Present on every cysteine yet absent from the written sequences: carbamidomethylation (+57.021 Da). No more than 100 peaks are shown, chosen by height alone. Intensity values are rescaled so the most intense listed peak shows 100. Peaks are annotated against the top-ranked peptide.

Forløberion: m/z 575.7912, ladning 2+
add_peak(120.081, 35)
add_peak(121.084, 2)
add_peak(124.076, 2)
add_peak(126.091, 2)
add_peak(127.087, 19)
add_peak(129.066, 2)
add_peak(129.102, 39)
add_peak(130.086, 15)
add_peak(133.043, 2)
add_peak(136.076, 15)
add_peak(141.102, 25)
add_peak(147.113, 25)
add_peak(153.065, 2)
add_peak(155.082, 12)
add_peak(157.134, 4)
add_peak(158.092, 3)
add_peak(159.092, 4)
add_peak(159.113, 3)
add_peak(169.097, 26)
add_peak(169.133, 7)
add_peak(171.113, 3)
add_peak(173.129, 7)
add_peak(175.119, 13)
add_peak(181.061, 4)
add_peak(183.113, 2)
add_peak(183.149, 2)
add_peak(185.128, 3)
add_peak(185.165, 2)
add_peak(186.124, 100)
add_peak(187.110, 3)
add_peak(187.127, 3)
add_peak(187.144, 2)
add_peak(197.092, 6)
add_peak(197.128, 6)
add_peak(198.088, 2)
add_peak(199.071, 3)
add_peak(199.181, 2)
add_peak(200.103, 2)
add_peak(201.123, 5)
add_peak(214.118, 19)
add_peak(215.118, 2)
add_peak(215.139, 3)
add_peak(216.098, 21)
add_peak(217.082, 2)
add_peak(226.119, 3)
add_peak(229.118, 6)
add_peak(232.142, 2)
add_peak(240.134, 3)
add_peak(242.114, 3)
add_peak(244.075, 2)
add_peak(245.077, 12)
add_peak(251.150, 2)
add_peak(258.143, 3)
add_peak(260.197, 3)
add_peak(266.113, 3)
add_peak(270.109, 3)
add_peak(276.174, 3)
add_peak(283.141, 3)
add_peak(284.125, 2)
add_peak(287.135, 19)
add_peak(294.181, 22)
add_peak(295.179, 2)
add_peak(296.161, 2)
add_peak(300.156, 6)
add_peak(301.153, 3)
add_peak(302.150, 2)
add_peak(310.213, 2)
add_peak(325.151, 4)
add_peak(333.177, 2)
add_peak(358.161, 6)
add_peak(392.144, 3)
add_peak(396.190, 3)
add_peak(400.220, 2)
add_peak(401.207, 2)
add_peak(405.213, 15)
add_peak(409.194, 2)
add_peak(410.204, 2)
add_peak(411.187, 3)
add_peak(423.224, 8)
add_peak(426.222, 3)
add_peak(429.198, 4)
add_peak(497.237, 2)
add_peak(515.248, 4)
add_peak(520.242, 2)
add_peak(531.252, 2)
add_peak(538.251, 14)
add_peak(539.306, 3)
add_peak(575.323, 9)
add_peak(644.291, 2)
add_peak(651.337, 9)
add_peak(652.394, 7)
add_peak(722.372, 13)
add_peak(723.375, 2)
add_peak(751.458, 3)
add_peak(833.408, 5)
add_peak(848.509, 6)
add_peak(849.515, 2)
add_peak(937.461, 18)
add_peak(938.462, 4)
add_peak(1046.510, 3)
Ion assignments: 147.113 y1+; 294.181 y2+; 423.224 y3+; 538.251 y4+; 651.337 y5+; 722.372 y6+; 937.461 y8+; 214.118 b2+; 301.153 b3+; 129.102 y1-H2O+; 130.086 y1-NH3+; 405.213 y3-H2O+; 520.242 y4-H2O+; 833.408 y7-NH3+; 197.092 b2-NH3+; 283.141 b3-H2O+; 284.125 b3-NH3+; 186.124 a2+; 157.134 int. AL-CO; 159.113 int. VS-CO; 169.097 int. VS-H2O; 185.128 int. AL; 187.110 int. VS; 198.088 int. SQ-H2O; 200.103 int. QA; 201.123 int. LD-CO; 216.098 int. SQ; 217.082 int. DE-CO; 229.118 int. LD; 245.077 int. DE; 287.135 int. SQA; 300.156 int. ALD; 358.161 int. LDE; 392.144 int. DEF; 400.220 int. SQAL; 429.198 int. ALDE; 120.081 imm. F; 121.084 imm. F isotope; 187.127 a2+ isotope; 723.375 y6+ isotope; 938.462 y8+ isotope
Peptide: NVSQALDEFK
P(correct): 0.99
Other candidates: none in contention
Molecular formula: C50H79N13O18
Monoisotopic mass: 1149.5666 Da
Error: +1.1 ppm
Matched intensity: 66%
Taxon: Treponema denticola
Observed mass: 1149.568 Da

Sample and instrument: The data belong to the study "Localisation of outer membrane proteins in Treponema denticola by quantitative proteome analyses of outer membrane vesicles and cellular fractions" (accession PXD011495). Organism(s): Treponema denticola ATCC 35405. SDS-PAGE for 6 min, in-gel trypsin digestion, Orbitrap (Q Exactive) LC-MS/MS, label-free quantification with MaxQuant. Experimental condition: strain: ATCC 35405. Peptides were generated by digestion with trypsin. MS instrument: Q Exactive.